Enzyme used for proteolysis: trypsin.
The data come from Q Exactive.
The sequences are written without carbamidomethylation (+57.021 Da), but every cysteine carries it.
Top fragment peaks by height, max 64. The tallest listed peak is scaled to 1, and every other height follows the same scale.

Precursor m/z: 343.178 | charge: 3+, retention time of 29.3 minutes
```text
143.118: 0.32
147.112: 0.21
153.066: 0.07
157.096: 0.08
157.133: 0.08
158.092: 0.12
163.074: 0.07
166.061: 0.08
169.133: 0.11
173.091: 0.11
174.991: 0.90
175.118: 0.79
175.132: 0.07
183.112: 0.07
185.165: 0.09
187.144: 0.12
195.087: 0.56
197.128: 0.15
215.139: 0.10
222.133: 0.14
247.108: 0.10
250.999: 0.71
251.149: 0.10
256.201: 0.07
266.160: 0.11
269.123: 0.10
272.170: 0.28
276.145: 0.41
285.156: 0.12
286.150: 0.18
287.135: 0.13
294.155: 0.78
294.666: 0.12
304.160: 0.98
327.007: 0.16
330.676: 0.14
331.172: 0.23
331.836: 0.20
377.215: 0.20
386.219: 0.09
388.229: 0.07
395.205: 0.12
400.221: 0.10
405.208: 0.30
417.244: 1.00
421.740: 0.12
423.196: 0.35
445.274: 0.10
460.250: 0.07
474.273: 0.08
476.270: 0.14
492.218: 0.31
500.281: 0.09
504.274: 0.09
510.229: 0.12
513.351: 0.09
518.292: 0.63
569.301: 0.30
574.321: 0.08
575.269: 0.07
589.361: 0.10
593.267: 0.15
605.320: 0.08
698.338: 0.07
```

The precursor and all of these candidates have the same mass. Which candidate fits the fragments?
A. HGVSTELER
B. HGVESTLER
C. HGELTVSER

Answer B: HGVESTLER.

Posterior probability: 99%
Fragment matches:
mz,ion
175.118,y1 +R
304.160,y2 +E
417.244,y3 +L
518.292,y4 +T
605.320,y5 +S
195.087,b2 +HG
294.155,b3 +V
423.196,b4 +E
510.229,b5 +S
158.092,y1-NH3
286.150,y2-H2O
287.135,y2-NH3
400.221,y3-NH3
500.281,y4-H2O
276.145,b3-H2O
492.218,b5-H2O
593.267,b6-H2O
266.160,a3
395.205,a4
157.096,int GV
187.144,int TL-CO
197.128,int TL-H2O
215.139,int TL